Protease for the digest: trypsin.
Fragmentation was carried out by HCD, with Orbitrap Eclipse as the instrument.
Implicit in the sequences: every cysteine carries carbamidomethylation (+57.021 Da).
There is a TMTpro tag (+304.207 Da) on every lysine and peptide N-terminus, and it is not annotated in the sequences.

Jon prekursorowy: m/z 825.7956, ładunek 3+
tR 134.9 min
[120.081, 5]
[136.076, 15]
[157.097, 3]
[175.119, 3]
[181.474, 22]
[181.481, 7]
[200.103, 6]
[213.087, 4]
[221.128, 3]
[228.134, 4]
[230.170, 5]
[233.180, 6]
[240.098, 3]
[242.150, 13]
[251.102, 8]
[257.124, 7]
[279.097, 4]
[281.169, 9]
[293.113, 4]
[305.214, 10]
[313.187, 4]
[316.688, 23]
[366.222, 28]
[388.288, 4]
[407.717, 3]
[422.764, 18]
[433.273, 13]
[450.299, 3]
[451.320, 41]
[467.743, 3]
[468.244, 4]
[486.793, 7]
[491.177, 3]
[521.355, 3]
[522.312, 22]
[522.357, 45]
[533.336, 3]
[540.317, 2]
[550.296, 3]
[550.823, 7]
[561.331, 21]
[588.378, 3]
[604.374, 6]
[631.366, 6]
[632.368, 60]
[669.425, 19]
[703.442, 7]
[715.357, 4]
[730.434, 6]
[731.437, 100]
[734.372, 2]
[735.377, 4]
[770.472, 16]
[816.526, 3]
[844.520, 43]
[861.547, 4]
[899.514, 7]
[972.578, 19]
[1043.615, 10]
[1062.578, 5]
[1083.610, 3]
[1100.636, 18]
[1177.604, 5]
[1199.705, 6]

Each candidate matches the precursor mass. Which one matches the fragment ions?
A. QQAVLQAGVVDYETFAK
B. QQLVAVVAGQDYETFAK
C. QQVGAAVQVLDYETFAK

The answer is A.

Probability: 99%
Peak labels: 120.081 = immonium F, 136.076 = immonium Y, 157.097 = internal GV, 200.103 = internal QA, 228.134 = internal AGV, 242.150 = internal LQ, 251.102 = internal DY-CO, 257.124 = internal QAG, 279.097 = internal DY, 293.113 = internal YE, 305.214 = intact tag, 313.187 = internal LQA, 433.273 = b1+, 451.320 = y1+, 522.357 = y2+, 533.336 = a2+, 561.331 = b2+, 604.374 = a3+, 632.368 = b3+, 669.425 = y3+, 703.442 = a4+, 731.437 = b4+, 770.472 = y4+, 816.526 = a5+, 844.520 = b5+, 899.514 = y5+, 972.578 = b6+, 1043.615 = b7+, 1062.578 = y6+, 1083.610 = b8-NH3+, 1100.636 = b8+, 1177.604 = y7+, 1199.705 = b9+